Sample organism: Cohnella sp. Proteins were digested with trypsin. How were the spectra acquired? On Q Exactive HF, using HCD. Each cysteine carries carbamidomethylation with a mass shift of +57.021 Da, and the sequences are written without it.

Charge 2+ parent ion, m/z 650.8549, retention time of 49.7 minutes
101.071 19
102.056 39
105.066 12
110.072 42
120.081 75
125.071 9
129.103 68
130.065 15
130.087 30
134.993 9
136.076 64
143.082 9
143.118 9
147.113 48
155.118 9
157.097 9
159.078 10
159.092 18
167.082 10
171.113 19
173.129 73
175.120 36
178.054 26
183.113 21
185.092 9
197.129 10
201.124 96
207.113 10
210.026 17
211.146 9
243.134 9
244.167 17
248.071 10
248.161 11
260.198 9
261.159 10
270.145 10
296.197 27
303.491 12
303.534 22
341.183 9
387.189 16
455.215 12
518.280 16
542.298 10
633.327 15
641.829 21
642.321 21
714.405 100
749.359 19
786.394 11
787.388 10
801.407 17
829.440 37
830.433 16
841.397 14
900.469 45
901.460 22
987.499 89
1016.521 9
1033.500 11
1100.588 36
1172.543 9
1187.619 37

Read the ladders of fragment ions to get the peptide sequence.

Since the precursor at m/z 650.8549 has charge 2+, its neutral mass is 1299.695 Da.

Starting from water plus a proton (19.018), the y series reads from the C-terminus:
y1 147.113: +128.095 = K
y2 260.198: +113.085 = L/I
y4 518.280: +258.082 = maybe E + E
y6 714.405: +196.125 = tentatively P + V, order unknown
y7 829.440: +115.035 = D
y8 900.469: +71.029 = A
y9 987.499: +87.030 = S
y10 1100.588: +113.089 = L/I
y11 1187.619: +87.031 = S
MH+ minus the last y ion: 113.08 = L/I

From these steps alone: LSLSAD<196.125><258.082>LK. L stands for leucine or isoleucine, which have the same mass.

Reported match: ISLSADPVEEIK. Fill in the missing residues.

PV accounts for the 196.125 gap (calc. 196.121).
EE accounts for the 258.082 gap (calc. 258.085).
Its calculated mass is 1299.692 Da, and the precursor gives 1299.695.

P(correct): 0.99
Fragment ions: 102.056 immonium E; 129.103 y1-H2O+; 130.087 y1-NH3+; 147.113 y1+; 159.078 internal-SA; 173.129 a2+; 183.113 b2-H2O+; 197.129 internal-PV; 201.124 b2+; 243.134 internal-EI; 260.198 y2+; 296.197 b3-H2O+; 387.189 internal-LSAD; 455.215 internal-PVEE; 518.280 y4+; 714.405 y6+; 829.440 y7+; 900.469 y8+; 987.499 y9+; 1100.588 y10+; 1187.619 y11+